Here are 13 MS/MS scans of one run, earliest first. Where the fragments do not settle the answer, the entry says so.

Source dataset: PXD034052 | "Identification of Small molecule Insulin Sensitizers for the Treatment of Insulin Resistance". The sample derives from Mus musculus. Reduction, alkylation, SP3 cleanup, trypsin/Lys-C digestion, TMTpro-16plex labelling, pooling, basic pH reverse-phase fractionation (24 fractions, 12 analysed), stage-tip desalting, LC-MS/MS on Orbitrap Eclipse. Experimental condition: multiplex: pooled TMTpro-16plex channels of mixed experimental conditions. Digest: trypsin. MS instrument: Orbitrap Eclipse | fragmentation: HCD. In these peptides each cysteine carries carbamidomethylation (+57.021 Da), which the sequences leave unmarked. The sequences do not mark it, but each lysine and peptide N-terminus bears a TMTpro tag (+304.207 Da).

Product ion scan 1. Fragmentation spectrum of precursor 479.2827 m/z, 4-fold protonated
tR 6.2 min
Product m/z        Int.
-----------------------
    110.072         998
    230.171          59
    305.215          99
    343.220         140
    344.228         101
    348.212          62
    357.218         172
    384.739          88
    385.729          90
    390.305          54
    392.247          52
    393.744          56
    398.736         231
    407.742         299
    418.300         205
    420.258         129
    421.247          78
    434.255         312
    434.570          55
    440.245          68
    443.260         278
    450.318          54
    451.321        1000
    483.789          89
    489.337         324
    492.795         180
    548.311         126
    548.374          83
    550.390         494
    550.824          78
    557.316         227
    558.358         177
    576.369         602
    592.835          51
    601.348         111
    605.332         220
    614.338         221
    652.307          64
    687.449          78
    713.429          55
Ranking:
* LASHTAVENHVK	secure, 99%
PTMs: only the fixed ones | Formula: C72[13C]14H142N20[15N]4O24 | Share of listed intensity explained: 88% | Protein match: Ribose-5-phosphate isomerase (Rpia, P47968) | Protein positions: 77-88 | Taxon: Mus musculus
Fragment assignments:
mz,ion
110.072,H immonium
305.215,tag ion
344.228,y3++
348.212,b4-H2O++
357.218,b4++
390.305,a1
398.736,b5-H2O++
407.742,b5++
418.300,b1
434.255,b6-H2O++
443.260,b6++
451.321,y1
483.789,b7-H2O++
489.337,b2
492.795,b7++
548.311,b8-H2O++
548.374,a3
550.390,y2
550.824,y7++
557.316,b8++
558.358,b3-H2O
576.369,b3
592.835,y8-NH3++
601.348,y8++
605.332,b9-H2O++
614.338,b9++
687.449,y3
713.429,b4

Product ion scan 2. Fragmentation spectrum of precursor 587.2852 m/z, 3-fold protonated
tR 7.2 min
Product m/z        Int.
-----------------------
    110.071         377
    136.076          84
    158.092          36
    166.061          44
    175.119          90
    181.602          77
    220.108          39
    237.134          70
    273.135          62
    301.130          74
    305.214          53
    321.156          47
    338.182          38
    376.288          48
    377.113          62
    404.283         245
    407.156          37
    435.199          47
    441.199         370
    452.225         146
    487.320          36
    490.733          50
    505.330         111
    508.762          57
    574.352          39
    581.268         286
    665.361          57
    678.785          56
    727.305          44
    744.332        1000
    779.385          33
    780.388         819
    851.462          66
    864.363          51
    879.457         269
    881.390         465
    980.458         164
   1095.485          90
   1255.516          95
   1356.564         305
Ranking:
* VTFPDNYDAEER	favoured, 80%
Fragment assignments:
mz,ion
136.076,Y immonium
158.092,y1-NH3
175.119,y1
301.130,y5-H2O++
305.214,tag ion
376.288,a1
404.283,b1
487.320,b2-H2O
505.330,b2
678.785,y11++
1255.516,y10
1356.564,y11

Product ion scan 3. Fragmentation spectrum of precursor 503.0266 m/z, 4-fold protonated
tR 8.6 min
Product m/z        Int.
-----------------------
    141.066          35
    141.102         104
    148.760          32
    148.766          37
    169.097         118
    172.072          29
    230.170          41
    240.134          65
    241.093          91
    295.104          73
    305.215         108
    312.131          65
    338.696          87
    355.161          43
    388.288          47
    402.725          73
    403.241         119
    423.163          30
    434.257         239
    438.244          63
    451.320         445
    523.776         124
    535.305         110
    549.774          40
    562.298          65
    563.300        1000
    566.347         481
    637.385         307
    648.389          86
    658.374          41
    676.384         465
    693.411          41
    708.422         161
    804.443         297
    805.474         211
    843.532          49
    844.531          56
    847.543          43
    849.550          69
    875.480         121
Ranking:
* EELQANGSAPAADK	secure, 99%
PTMs: only the fixed ones | Formula: C73[13C]14H143N19[15N]4O30 | Share of listed intensity explained: 80% | Protein match: Myristoylated alanine-rich C-kinase substrate (Marcks, P26645) | Protein positions: 56-69 | Taxon: Mus musculus
Fragment assignments:
mz,ion
141.102,int AP-CO
169.097,int AP
172.072,int NG
240.134,int APA
305.215,tag ion
355.161,int PAAD
403.241,y5++
434.257,b1
451.320,y1
535.305,a2
563.300,b2
566.347,y2
637.385,y3
648.389,a3
658.374,b3-H2O
676.384,b3
708.422,y4
804.443,b4
805.474,y5
875.480,b5

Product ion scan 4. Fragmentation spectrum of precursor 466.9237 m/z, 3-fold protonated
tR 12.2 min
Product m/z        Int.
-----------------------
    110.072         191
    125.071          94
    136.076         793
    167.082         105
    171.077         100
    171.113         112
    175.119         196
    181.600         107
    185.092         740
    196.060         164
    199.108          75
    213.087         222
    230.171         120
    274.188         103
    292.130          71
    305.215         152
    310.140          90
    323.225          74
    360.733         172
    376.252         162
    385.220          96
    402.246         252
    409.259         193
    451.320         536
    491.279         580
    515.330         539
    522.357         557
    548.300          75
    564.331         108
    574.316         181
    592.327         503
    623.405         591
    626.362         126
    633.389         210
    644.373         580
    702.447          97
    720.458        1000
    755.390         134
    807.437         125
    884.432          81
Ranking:
* ADTYELQVR	secure, 99%
PTMs: only the fixed ones | Formula: C55[13C]7H100N14[15N]2O20 | Share of listed intensity explained: 45% | Protein match: Dolichyl-diphosphooligosaccharide--protein glycosyltransferase subunit MAGT1 (Magt1, Q9CQY5) | Protein positions: 151-159 | Taxon: Mus musculus
Fragment assignments:
mz,ion
136.076,Y immonium
175.119,y1
274.188,y2
305.215,tag ion
376.252,b1
385.220,y3-NH3
402.246,y3
491.279,b2
515.330,y4
564.331,a3
574.316,b3-H2O
592.327,b3
626.362,y5-H2O
644.373,y5
755.390,b4
807.437,y6
884.432,b5

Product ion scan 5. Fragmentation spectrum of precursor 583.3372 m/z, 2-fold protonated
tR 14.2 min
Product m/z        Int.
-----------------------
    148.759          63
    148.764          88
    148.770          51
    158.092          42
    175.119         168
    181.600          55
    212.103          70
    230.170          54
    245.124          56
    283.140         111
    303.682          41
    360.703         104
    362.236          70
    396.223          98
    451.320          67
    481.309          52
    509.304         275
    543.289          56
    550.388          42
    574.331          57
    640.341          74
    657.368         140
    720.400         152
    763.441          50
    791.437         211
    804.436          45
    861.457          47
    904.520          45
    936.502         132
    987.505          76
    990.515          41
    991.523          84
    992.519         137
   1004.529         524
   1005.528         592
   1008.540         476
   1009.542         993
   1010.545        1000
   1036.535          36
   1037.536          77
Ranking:
* GFPNALSR	secure, 99%
PTMs: only the fixed ones | Formula: C46[13C]7H85N13[15N]2O14 | Share of listed intensity explained: 26% | Protein match: Gamma-tubulin complex component 3 (Tubgcp3, P58854) | Protein positions: 219-226 | Taxon: Mus musculus
Fragment assignments:
mz,ion
158.092,y1-NH3
175.119,y1
245.124,y2-NH3
283.140,int PNA
362.236,b1
396.223,int PNAL
481.309,a2
509.304,b2
543.289,y5-NH3
574.331,parent-H2O++
640.341,y6-NH3
657.368,y6
720.400,b4
763.441,a5
791.437,b5
804.436,y7
904.520,b6

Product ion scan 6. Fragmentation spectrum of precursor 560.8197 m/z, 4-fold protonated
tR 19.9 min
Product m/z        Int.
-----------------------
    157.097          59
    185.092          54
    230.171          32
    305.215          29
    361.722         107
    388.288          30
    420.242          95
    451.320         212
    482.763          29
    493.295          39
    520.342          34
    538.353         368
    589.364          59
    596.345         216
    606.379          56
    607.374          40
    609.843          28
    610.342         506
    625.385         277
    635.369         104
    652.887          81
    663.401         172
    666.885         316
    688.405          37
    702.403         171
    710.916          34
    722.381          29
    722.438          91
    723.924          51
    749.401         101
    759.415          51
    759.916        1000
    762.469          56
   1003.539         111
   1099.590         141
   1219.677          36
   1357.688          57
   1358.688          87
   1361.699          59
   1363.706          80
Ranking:
* DYRPQVGVIADPSSK	secure, 99%
PTMs: only the fixed ones | Formula: C87[13C]14H164N22[15N]4O30 | Share of listed intensity explained: 67% | Protein match: Collagen alpha-1(XII) chain (Col12a1, Q60847) | Protein positions: 2605-2619 | Taxon: Mus musculus
Fragment assignments:
mz,ion
157.097,int VG
185.092,int PS
305.215,tag ion
361.722,y4++
420.242,b1
451.320,y1
482.763,b5++
520.342,y2-H2O
538.353,y2
607.374,y3-H2O
610.342,b8++
625.385,y3
666.885,b9++
702.403,b10++
722.381,b3-NH3
722.438,y4
759.916,b11++
1219.677,b8

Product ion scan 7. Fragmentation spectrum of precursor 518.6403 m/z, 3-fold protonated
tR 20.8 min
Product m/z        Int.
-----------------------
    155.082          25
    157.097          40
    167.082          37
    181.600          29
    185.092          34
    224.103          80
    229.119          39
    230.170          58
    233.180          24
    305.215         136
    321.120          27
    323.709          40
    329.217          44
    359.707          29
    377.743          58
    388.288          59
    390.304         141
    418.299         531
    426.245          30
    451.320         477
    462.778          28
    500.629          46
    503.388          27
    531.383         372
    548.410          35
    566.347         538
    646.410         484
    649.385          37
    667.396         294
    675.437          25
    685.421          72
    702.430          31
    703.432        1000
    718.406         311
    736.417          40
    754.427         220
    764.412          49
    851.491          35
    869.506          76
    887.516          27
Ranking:
* LLDGPSTDK	secure, 99%
PTMs: only the fixed ones | Formula: C56[13C]14H118N12[15N]4O22 | Share of listed intensity explained: 83% | Protein match: Transcription elongation factor A protein 1 (Tcea1, P10711) | Protein positions: 76-84 | Taxon: Mus musculus
Fragment assignments:
mz,ion
155.082,int GP
157.097,int PS-CO
167.082,int PS-H2O
185.092,int PS
229.119,int LD
305.215,tag ion
390.304,a1
418.299,b1
426.245,y5++
451.320,y1
503.388,a2
531.383,b2
566.347,y2
646.410,b3
649.385,y3-H2O
667.396,y3
675.437,a4
685.421,b4-H2O
703.432,b4
736.417,y4-H2O
754.427,y4
869.506,b6-H2O
887.516,b6

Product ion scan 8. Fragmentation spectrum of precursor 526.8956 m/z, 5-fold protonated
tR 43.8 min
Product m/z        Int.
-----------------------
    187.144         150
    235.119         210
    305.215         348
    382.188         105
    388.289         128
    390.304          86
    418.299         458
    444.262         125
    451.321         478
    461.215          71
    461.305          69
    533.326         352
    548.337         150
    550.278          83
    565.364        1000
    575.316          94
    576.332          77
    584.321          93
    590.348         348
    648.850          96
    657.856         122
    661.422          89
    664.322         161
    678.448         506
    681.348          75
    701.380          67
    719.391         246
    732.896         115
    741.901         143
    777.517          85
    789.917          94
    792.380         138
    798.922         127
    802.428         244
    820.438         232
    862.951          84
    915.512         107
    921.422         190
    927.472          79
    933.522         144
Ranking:
* LDGETIPHFPANQEVLNK	secure, 99%
PTMs: only the fixed ones | Formula: C106[13C]14H190N26[15N]4O35 | Share of listed intensity explained: 86% | Protein match: Adenylosuccinate synthetase isozyme 2 (Adss2, P46664) | Protein positions: 380-397 | Taxon: Mus musculus
Fragment assignments:
mz,ion
235.119,int PH
305.215,tag ion
382.188,int PHF
390.304,a1
418.299,b1
451.321,y1
533.326,b2
548.337,y2-NH3
550.278,int PHFPA
565.364,y2
575.316,b8-H2O++
584.321,b8++
590.348,b3
648.850,b9-H2O++
657.856,b9++
661.422,y3-NH3
664.322,int PHFPAN
678.448,y3
701.380,b4-H2O
719.391,b4
732.896,b11-H2O++
741.901,b11++
777.517,y4
789.917,b12-H2O++
798.922,b12++
802.428,b5-H2O
820.438,b5
862.951,b13++
915.512,b6-H2O
927.472,b14++
933.522,b6

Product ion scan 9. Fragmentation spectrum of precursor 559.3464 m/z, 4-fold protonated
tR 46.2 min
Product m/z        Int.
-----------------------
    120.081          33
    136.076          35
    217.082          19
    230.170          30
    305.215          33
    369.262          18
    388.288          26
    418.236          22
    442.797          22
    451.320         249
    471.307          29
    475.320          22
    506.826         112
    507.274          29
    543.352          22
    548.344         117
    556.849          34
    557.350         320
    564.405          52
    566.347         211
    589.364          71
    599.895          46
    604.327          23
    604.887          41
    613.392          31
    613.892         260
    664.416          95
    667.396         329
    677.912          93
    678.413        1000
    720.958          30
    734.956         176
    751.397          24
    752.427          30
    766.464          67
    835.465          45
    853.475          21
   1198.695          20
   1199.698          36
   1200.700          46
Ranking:
* KFGATLEIVTDK	secure, 99%
PTMs: only the fixed ones | Formula: C84[13C]21H175N17[15N]6O28 | Share of listed intensity explained: 74% | Protein match: Eukaryotic peptide chain release factor subunit 1 (Etf1, Q8BWY3) | Protein positions: 384-395 | Taxon: Mus musculus
Fragment assignments:
mz,ion
120.081,F immonium
217.082,int TD
305.215,tag ion
369.262,b1++
442.797,b2++
451.320,y1
471.307,b3++
506.826,b4++
557.350,b5++
566.347,y2
604.887,b6-H2O++
613.892,b6++
667.396,y3
678.413,b7++
734.956,b8++
766.464,y4

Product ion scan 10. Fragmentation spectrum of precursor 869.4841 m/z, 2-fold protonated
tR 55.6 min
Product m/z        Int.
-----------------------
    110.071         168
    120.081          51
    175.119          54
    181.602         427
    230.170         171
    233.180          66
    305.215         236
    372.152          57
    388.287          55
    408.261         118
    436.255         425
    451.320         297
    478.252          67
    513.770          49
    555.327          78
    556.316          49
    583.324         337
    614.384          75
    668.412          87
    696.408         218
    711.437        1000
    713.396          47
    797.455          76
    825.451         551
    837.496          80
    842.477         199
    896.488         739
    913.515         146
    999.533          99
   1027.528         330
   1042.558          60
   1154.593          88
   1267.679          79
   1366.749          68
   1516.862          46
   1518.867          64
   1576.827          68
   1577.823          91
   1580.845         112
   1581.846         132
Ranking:
* MFLEAMPYK	secure, 99%
PTMs: only the fixed ones | Formula: C69[13C]14H130N12[15N]4O19S2 | Share of listed intensity explained: 72% | Protein match: Rab5 GDP/GTP exchange factor (Rabgef1, Q9JM13) | Protein positions: 162-170 | Taxon: Mus musculus
Fragment assignments:
mz,ion
120.081,F immonium
305.215,tag ion
408.261,a1
436.255,b1
451.320,y1
555.327,a2
583.324,b2
614.384,y2
668.412,a3
696.408,b3
711.437,y3
797.455,a4
825.451,b4
842.477,y4
896.488,b5
913.515,y5
999.533,a6
1027.528,b6
1042.558,y6

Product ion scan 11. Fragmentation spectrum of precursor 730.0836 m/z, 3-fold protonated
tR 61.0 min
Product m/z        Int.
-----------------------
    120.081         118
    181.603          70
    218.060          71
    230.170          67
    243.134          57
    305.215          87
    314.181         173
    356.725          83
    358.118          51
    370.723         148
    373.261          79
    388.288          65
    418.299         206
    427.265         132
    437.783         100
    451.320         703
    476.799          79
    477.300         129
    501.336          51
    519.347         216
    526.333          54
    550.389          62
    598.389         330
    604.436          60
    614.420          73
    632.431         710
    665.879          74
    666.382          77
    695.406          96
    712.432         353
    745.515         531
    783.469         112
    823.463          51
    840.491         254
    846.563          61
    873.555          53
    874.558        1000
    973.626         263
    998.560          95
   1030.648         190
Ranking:
* LTLLEVGCGTGANFK	secure, 99%
PTMs: only the fixed ones | Formula: C85[13C]14H164N20[15N]4O28S | Share of listed intensity explained: 79%
Fragment assignments:
mz,ion
120.081,F immonium
218.060,int GC
243.134,int LE
305.215,tag ion
418.299,b1
451.320,y1
501.336,b2-H2O
519.347,b2
598.389,y2
604.436,a3
614.420,b3-H2O
632.431,b3
695.406,y3-NH3
712.432,y3
745.515,b4
783.469,y4
823.463,y5-NH3
840.491,y5
846.563,a5
874.558,b5
973.626,b6
998.560,y7
1030.648,b7

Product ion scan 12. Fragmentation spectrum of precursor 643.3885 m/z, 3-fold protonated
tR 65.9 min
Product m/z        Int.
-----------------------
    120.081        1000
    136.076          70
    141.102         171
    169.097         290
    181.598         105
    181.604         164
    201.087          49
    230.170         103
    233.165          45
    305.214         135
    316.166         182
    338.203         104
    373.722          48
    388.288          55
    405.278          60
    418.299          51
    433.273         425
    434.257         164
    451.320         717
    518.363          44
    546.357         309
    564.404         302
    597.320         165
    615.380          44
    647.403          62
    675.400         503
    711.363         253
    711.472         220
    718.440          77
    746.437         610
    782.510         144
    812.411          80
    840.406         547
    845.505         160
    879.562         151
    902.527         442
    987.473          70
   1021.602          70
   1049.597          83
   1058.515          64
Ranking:
* QIEAVGFPAFIK	secure, 99%
PTMs: only the fixed ones | Formula: C80[13C]14H148N16[15N]4O22 | Share of listed intensity explained: 74% | Protein match: Copper-transporting ATPase 1 (Atp7a, Q64430) | Protein positions: 228-239 | Taxon: Mus musculus
Fragment assignments:
mz,ion
120.081,F immonium
141.102,int PA-CO
169.097,int PA
201.087,int EA
305.214,tag ion
316.166,int FPA
405.278,a1
433.273,b1
451.320,y1
518.363,a2
546.357,b2
564.404,y2
647.403,a3
675.400,b3
711.472,y3
718.440,a4
746.437,b4
782.510,y4
845.505,b5
879.562,y5
902.527,b6
1021.602,a7
1049.597,b7

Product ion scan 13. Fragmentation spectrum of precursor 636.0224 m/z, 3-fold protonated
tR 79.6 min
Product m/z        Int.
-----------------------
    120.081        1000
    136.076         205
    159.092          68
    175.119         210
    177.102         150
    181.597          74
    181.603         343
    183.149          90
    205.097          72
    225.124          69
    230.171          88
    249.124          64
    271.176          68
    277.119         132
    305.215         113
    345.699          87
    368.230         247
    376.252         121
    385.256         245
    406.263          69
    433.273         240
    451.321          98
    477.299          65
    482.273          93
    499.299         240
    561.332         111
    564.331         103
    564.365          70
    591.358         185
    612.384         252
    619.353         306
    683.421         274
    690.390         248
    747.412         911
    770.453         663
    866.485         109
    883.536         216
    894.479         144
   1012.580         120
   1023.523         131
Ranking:
* AGWAGFELSALNPLR	secure, 99%
PTMs: only the fixed ones | Formula: C82[13C]7H137N21[15N]2O23 | Share of listed intensity explained: 82% | Protein match: Polyprenal reductase (Srd5a3, Q9WUP4) | Protein positions: 2-16 | Taxon: Mus musculus
Fragment assignments:
mz,ion
120.081,F immonium
159.092,W immonium
175.119,y1
177.102,int GF-CO
205.097,int GF
249.124,int FE-CO
271.176,y2-NH3
277.119,int FE
305.215,tag ion
368.230,y3-NH3
376.252,b1
385.256,y3
433.273,b2
482.273,y4-NH3
499.299,y4
591.358,a3
612.384,y5
619.353,b3
683.421,y6
690.390,b4
747.412,b5
770.453,y7
866.485,a6
883.536,y8
894.479,b6
1012.580,y9
1023.523,b7